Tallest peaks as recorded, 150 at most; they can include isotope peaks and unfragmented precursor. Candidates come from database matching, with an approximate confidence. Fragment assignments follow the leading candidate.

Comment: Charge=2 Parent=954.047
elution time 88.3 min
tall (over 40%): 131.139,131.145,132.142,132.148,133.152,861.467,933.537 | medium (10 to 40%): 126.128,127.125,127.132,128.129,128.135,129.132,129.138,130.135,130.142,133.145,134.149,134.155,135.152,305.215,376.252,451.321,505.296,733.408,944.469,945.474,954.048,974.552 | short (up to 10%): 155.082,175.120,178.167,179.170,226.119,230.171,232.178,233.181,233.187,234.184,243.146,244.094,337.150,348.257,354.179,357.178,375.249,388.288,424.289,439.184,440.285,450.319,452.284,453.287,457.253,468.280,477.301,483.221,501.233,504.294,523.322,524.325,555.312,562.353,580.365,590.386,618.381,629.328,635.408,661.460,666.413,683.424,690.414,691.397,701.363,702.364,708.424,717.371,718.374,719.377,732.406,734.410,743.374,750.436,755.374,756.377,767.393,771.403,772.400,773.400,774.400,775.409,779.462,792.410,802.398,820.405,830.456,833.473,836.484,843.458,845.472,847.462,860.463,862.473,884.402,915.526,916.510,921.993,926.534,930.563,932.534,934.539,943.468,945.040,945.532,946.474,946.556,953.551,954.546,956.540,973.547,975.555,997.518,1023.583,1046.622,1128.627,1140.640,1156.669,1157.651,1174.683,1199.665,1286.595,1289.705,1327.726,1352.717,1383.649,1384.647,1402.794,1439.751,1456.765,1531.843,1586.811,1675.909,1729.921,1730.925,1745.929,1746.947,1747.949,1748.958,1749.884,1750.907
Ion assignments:
- y1, 451.321
- y2, 580.365
- y3, 708.424
- y4, 779.462
- y5, 836.484
- y6, 933.537
- y7, 1046.622
- y8, 1174.683
- y9, 1289.705
- y10, 1402.794
- y11, 1531.843
- b1, 376.252
- b2, 505.296
- b3, 618.381
- b4, 733.408
- b5, 861.467
- b6, 974.552
- b8, 1128.627
- b9, 1199.665
- b10, 1327.726
- b11, 1456.765
- y2-H2O, 562.353
- y3-H2O, 690.414
- y3-NH3, 691.397
- y6-H2O, 915.526
- y6-NH3, 916.510
- y8-H2O, 1156.669
- y8-NH3, 1157.651
- b5-H2O, 843.458
- b6-H2O, 956.540
- b11-NH3, 1439.751
- a1, 348.257
- a2, 477.301
- a3, 590.386
- a5, 833.473
- a6, 946.556
- prec-H2O 2+, 945.040
- prec-NH3 2+, 945.532
- prec 2+, 954.048
- int(PG), 155.082
- int(PGA), 226.119
- int(DQ), 244.094
- int(PGAQ), 354.179
- int(LDQ), 357.178
- int(PGAQE), 483.221
- intact tag, 305.215
- tag reporter, 126.128
- tag reporter, 127.125
- tag reporter, 127.132
- tag reporter, 128.129
- tag reporter, 128.135
- tag reporter, 129.132
- tag reporter, 129.138
- tag reporter, 130.135
- tag reporter, 130.142
- tag reporter, 131.139
- tag reporter, 131.145
- tag reporter, 132.142
- tag reporter, 132.148
- tag reporter, 133.145
- tag reporter, 133.152
- tag reporter, 134.149
- tag reporter, 134.155
- tag reporter, 135.152
- b4 iso1, 734.410
- b5 iso1, 862.473
- y6 iso1, 934.539
- prec 2+ iso1, 954.546
- b6 iso1, 975.555
Candidates:
  [TMTpro]-AELDQLPGAQEK[TMTpro], probability 0.99
Chemical formula: C71[13C]14H141N17[15N]4O27
Calculated mass: 1906.0657 Da
Intensity explained: 84%
Backbone bonds with an ion: 11 of 11
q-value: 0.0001
Protein: Broad substrate specificity ATP-binding cassette transporter ABCG2 (Abcg2, Q7TMS5)
Position in protein: 347-358
Precursor neutral mass: 1906.079 Da

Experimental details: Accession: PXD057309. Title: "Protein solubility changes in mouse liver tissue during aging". Material from Mus musculus was analysed. The sample: run type: fraction series; material: liver; fraction: 31. Proteolysis was carried out with trypsin. Note that the data were acquired on Orbitrap Exploris 480 with HCD fragmentation.